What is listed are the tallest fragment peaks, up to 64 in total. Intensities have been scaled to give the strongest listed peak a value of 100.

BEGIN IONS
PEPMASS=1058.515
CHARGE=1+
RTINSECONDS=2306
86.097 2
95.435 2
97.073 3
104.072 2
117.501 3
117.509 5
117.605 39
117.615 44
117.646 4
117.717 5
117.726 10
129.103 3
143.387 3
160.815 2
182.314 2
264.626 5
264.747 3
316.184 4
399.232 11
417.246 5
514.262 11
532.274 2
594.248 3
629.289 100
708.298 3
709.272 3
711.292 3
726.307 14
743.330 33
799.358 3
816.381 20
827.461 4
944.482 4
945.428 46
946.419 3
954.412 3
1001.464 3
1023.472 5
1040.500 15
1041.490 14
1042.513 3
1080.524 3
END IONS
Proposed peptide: LERDDNPSL, near certain, 99%
Mods: none | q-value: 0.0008 | Precursor neutral mass: 1057.508 Da
Peak labels: 629.289 b5; 945.428 y8; 743.330 b6; 816.381 y7; 1040.500 parent-H2O; 1041.490 parent-NH3; 726.307 b6-NH3; 514.262 b4; 399.232 b3; 316.184 y3; 799.358 y7-NH3; 86.097 immonium L/I

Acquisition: organism=Homo sapiens. Sample details: strain: HMy2.C1R transfected with HLA-B*40:02; material: B lymphoblastoid cells; extract: HLA class I-bound peptides (W6/32 immunoaffinity, acid elution). Measurement was carried out with no protease digestion. Run on Q Exactive, fragmented with HCD.